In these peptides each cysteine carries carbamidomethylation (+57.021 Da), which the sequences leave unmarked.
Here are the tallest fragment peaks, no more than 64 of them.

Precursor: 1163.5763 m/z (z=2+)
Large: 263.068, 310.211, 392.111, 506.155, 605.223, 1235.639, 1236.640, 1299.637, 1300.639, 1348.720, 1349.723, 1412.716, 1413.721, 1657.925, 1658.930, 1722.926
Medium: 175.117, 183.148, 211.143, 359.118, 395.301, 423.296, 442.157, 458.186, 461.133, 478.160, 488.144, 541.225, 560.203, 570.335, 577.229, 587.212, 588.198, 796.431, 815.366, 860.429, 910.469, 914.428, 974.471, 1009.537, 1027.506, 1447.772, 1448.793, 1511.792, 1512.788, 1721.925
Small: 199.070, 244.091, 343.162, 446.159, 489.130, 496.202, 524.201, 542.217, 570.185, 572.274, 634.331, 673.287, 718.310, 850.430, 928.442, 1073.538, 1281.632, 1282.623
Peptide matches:
  M(ox)DENVPLVIPEVNPEAM(ox)AGIR, firm
Theoretical neutral mass: 2325.1345 Da; Precursor error: +1.5 ppm; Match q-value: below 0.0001; Protein match: aspartate-semialdehyde dehydrogenase (KIW84_070154, A0A9D4VFF3); Protein positions: 138-158; Protein's organism: Pisum sativum; Precursor neutral mass: 2325.138 Da; Stretches of unproven order: M1-D2, P6-L7, P10-E11, P14-E15, A16-I20
Fragment annotation:
175.117	y1
634.331	y6
860.429	y8
974.471	y9
1073.538	y10
1299.637	y12
1412.716	y13
1511.792	y14
1721.925	y16
263.068	b2
392.111	b3
506.155	b4
605.223	b5
815.366	b7
914.428	b8
1027.506	b9
570.335	y6-CH4SO
796.431	y8-CH4SO
910.469	y9-CH4SO
1009.537	y10-CH4SO
1235.639	y12-CH4SO
1281.632	y12-H2O
1348.720	y13-CH4SO
1657.925	y16-CH4SO
199.070	b2-CH4SO
442.157	b4-CH4SO
488.144	b4-H2O
489.130	b4-NH3
541.225	b5-CH4SO
587.212	b5-H2O
588.198	b5-NH3
850.430	b8-CH4SO
478.160	a4
577.229	a5
310.211	internal-VPL
343.162	internal-ENV
359.118	internal-DEN
423.296	internal-PLVI
458.186	internal-DENV
1236.640	y12-CH4SO+i
1300.639	y12+i
1349.723	y13-CH4SO+i
1413.721	y13+i
1512.788	y14+i

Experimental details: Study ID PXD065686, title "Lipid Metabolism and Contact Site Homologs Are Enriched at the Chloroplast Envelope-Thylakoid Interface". organism=Lathyrus oleraceus. Experimental condition: material: chloroplast membrane fraction; extract: sucrose gradient membrane fraction, in-gel tryptic digest. Proteins were subjected to digestion with trypsin. The mass spectrometer used for acquisition was Orbitrap Eclipse.